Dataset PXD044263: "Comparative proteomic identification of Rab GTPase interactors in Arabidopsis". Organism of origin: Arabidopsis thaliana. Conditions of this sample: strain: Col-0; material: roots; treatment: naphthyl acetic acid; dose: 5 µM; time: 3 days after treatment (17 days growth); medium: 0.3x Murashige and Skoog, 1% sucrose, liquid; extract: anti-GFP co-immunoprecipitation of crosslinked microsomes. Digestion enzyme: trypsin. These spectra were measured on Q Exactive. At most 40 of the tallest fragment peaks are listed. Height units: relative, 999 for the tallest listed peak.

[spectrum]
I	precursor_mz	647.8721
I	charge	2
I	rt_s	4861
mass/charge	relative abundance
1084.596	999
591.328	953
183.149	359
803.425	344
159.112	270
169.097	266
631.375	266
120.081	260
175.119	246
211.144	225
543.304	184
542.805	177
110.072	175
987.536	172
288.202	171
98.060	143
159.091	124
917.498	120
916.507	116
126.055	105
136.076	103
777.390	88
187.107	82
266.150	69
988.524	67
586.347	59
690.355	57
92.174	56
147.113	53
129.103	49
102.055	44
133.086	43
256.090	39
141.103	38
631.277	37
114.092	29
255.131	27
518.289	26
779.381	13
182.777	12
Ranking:
1. IPPAIGDLTELR - 0.99
Modified residues: none
Error: +0.3 ppm
Intensity explained: 70%
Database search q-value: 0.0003
Measured neutral mass: 1293.730 Da
Marked peaks:
ion	m/z
imm E	102.055
internal PA-CO	141.103
internal PA	169.097
y1	175.119
a2	183.149
b2	211.144
internal PPA	266.150
y2	288.202
y4	518.289
y10++	542.805
y10++ 13C	543.304
y11++	591.328
y5	631.375
y7	803.425
y8	916.507
y9	987.536
y10	1084.596